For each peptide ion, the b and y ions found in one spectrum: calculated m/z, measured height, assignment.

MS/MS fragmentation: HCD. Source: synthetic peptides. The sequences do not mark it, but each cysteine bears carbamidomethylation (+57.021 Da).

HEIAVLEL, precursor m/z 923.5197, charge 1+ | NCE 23
267.109 13 b_2
374.229 2 y_3
380.193 24 b_3
451.230 32 b_4
473.297 1 y_4
544.334 1 y_5
550.298 100 b_5
657.418 9 y_6
663.382 96 b_6
786.461 2 y_7
792.425 99 b_7

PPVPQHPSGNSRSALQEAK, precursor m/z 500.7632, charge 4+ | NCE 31
147.113 29 y_1
195.113 6 b_2
218.150 32 y_2
294.181 14 b_3
328.679 12 b_6 2+
391.234 3 b_4
448.900 50 y_13 3+
449.233 40 b_9 2+
475.251 4 y_4
494.587 11 y_14 3+
509.267 6 b_15 3+
519.293 36 b_5
551.953 8 b_16 3+
552.294 11 y_10 2+
569.624 81 y_16 3+
580.805 11 y_11 2+
594.968 18 b_17 3+
602.647 12 y_17 3+
624.321 35 y_12 2+
634.998 11 y_18 3+
656.352 32 b_6
672.847 100 y_13 2+
741.376 24 y_14 2+
763.397 4 b_15 2+
827.426 7 b_16 2+
853.932 38 y_16 2+
1344.687 3 y_13

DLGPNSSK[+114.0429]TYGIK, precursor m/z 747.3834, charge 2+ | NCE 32
147.113 27 y_1
229.118 21 b_2
260.197 7 y_2
286.140 8 b_3
317.218 27 y_3
383.193 2 b_4
480.282 24 y_4
497.235 2 b_5
499.269 3 y_8 2+
556.291 5 y_9 2+
581.329 29 y_5
584.267 3 b_6
604.817 100 y_10 2+
633.328 79 y_11 2+
671.299 1 b_7
689.870 6 y_12 2+
823.467 22 y_6
910.499 41 y_7
913.437 2 b_8
997.531 62 y_8
1014.485 1 b_9
1111.574 35 y_9
1177.548 1 b_10
1208.627 22 y_10
1234.570 1 b_11
1265.648 29 y_11

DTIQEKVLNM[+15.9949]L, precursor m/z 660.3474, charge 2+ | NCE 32
132.102 11 y_1
217.082 100 b_2
279.137 86 y_2
330.166 19 b_3
393.180 70 y_3
458.225 21 b_4
506.264 16 y_4
587.267 38 b_5
594.800 21 b_10 2+
605.333 19 y_5
715.362 19 b_6
733.428 54 y_6
814.430 92 b_7
862.470 79 y_7
927.515 76 b_8
990.529 95 y_8
1041.557 43 b_9
1103.613 19 y_9

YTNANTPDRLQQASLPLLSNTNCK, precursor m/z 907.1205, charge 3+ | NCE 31
147.113 8 y_1
265.118 10 b_2
307.143 16 y_2
379.161 12 b_3
421.186 10 y_3
450.198 10 b_4
522.234 12 y_4
523.769 20 y_9 2+
564.241 4 b_5
636.277 16 y_5
701.839 4 b_12 2+
723.309 45 y_6
836.393 37 y_7
837.416 16 b_15 2+
949.477 14 y_8
1028.036 14 y_18 2+
1042.542 4 b_19 2+
1046.530 100 y_9
1078.560 4 y_19 2+
1135.582 4 y_20 2+
1146.554 6 b_10
1159.614 6 y_10
1228.122 4 y_22 2+
1246.646 8 y_11
1274.612 12 b_11
1317.683 4 y_12
1445.742 4 y_13
1560.740 8 b_14
1673.824 8 b_15